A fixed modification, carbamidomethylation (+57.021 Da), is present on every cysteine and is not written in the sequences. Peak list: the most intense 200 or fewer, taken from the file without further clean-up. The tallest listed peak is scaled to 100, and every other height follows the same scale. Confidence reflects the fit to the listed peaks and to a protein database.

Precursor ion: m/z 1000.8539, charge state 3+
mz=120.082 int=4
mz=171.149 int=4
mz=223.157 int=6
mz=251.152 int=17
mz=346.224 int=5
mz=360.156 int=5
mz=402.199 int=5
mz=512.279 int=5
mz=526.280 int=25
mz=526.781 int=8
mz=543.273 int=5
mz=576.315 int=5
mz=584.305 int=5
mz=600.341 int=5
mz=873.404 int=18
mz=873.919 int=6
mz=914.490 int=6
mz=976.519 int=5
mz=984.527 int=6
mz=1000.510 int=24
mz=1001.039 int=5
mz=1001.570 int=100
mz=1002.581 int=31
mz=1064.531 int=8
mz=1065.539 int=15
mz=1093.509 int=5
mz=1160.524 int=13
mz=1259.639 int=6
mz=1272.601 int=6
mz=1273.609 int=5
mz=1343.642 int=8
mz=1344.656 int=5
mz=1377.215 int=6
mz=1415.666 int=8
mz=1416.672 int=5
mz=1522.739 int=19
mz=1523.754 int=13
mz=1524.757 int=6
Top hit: HLIAAGHDVHVVTGAPDFVFTSEIQSPR (0.60) or other (0.40)
Peak labels:
ion	m/z
imm. F	120.08
a2	223.16
b2	251.15
b3-H2O	346.22
internal-PDF	360.16
b10 2+	526.28
b10 2+ isotope	526.78
y5	600.34
b9	914.49
y9	1064.53
y13	1522.74
y13 isotope	1523.75
y13 2nd isotope	1524.76

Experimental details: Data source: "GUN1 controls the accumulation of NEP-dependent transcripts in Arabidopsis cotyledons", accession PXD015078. The specimen is from Arabidopsis thaliana. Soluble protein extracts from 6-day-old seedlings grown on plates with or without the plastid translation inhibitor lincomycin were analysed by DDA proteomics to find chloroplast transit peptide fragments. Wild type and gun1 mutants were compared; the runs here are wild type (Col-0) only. Sample conditions: strain: Col-0; genotype: wild type; material: seedlings (cotyledons); treatment: lincomycin; time: 6 days after sowing; extract: soluble protein fraction. Proteolysis was carried out with trypsin. Instrument of acquisition: Q Exactive.